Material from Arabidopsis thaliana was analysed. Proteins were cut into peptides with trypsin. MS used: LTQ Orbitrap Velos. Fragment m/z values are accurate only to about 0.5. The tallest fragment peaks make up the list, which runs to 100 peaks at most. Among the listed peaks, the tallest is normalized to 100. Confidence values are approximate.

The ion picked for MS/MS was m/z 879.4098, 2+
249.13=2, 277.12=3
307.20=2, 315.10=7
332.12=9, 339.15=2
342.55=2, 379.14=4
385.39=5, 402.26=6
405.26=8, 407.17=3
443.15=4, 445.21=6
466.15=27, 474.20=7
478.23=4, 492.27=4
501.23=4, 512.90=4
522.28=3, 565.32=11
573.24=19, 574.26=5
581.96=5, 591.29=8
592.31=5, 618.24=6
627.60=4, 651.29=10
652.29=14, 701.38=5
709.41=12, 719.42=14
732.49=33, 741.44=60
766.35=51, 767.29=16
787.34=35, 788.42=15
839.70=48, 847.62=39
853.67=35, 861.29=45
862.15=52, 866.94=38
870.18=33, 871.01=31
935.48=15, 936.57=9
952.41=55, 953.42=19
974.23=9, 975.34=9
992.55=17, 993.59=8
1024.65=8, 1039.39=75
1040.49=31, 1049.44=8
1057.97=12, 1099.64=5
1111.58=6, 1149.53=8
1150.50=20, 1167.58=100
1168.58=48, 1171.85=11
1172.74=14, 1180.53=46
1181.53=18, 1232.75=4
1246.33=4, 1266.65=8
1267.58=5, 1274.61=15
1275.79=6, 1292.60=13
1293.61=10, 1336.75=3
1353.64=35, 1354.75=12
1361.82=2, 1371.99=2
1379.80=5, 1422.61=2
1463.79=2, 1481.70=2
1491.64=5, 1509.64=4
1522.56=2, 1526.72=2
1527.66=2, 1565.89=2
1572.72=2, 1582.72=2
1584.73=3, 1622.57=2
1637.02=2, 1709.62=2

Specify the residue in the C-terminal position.
The residue is arginine (R).

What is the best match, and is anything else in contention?
YLQSVQSGEGGSVSM(+15.99)GR
Confidence in the match: confident

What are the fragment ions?
| m/z | ion |
|---|---|
| 249.13 | a2 |
| 277.12 | b2 |
| 379.14 | y3 |
| 405.26 | b3 |
| 466.15 | y4 |
| 474.20 | b4-H2O |
| 492.27 | b4 |
| 565.32 | y5 |
| 573.24 | b5-H2O |
| 591.29 | b5 |
| 652.29 | y6 |
| 701.38 | b6-H2O |
| 709.41 | y7 |
| 719.42 | b6 |
| 741.44 | y15²⁺ |
| 766.35 | y8 |
| 767.29 | y8+i |
| 870.18 | p-H2O²⁺ |
| 935.48 | y10-NH3 |
| 936.57 | y10-NH3+i |
| 952.41 | y10 |
| 953.42 | y10+i |
| 992.55 | b9 |
| 993.59 | b9+i |
| 1039.39 | y11 |
| 1040.49 | y11+i |
| 1049.44 | b10 |
| 1149.53 | y12-H2O |
| 1150.50 | y12-NH3 |
| 1167.58 | y12 |
| 1168.58 | y12+i |
| 1266.65 | y13 |
| 1267.58 | y13+i |
| 1274.61 | b13-H2O |
| 1275.79 | b13-H2O+i |
| 1292.60 | b13 |
| 1293.61 | b13+i |
| 1353.64 | y14 |
| 1354.75 | y14+i |
| 1379.80 | b14 |
| 1463.79 | y15-H2O |
| 1509.64 | b15-NH3 |
| 1526.72 | b15 |
| 1527.66 | b15+i |

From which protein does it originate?
Nuclear speckle RNA-binding protein A (NSRA, A1A6K6), residues 64 to 80 (not unique: other genes encoding it, 1).

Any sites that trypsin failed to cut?
No site was missed.

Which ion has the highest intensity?
m/z 1167.58 is due to y12, that is, the last 12 residues (QSGEGGSVSMGR), charge 1+.

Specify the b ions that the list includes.
b2, b3, b4, b5, b6, b9, b10, b13, b14 and b15.